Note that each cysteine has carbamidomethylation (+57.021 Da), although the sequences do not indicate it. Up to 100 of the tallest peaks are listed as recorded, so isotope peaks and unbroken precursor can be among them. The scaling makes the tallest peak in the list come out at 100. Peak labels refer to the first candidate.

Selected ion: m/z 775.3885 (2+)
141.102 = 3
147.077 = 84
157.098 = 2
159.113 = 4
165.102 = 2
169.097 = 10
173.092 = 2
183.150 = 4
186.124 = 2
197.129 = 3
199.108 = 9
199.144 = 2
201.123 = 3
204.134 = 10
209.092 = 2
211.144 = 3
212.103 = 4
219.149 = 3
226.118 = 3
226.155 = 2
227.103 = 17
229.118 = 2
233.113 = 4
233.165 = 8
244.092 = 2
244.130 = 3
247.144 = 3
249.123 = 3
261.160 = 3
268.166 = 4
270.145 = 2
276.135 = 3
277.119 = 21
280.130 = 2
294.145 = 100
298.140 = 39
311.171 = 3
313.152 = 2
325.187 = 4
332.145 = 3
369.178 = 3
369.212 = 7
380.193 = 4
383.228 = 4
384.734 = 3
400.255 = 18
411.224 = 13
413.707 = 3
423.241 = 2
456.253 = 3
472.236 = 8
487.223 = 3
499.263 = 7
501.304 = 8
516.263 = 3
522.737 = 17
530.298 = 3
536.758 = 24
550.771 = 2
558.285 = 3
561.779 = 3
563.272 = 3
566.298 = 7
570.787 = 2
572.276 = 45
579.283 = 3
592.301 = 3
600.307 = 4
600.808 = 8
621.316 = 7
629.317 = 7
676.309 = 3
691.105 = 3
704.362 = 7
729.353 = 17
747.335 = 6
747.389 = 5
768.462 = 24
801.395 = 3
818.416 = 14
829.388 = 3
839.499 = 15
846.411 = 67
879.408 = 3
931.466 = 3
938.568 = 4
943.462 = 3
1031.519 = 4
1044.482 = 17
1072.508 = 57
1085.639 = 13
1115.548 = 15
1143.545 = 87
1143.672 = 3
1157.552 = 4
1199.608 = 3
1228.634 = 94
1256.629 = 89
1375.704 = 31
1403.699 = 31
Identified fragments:
147.077  y(1)
294.145  y(2)
704.362  y(6)
157.098  b(2)
499.263  b(5)
846.411  b(8)
943.462  b(9)
472.236  b(9) 2+
1072.508  b(10)
536.758  b(10) 2+
1143.545  b(11)
572.276  b(11) 2+
1256.629  b(12)
1403.699  b(13)
276.135  y(2)-H2O
277.119  y(2)-NH3
829.388  b(8)-NH3
563.272  b(11)-H2O 2+
186.124  a(3)
818.416  a(8)
1115.548  a(11)
1228.634  a(12)
1375.704  a(13)
141.102  internal-AP-CO
169.097  internal-AP
199.108  internal-PE-CO
209.092  internal-PE-H2O
227.103  internal-PE
233.165  internal-LF-CO
244.092  internal-GGE
261.160  internal-LF
280.130  internal-EAP-H2O
298.140  internal-EAP
369.178  internal-APEA
411.224  internal-PEAL
Top hit: VGGERFEAPEALFQ, probability 99%
Molecular formula: C70H104N18O22; Share of listed intensity explained: 73%; Bond coverage: 8 of 13

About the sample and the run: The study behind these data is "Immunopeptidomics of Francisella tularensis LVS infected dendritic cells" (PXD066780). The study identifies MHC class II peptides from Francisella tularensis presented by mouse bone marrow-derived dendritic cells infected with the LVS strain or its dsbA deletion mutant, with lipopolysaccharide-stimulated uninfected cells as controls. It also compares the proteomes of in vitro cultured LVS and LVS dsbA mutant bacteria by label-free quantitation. The peptides under study were measured in the absence of a protease digestion step. Data were collected on Q Exactive.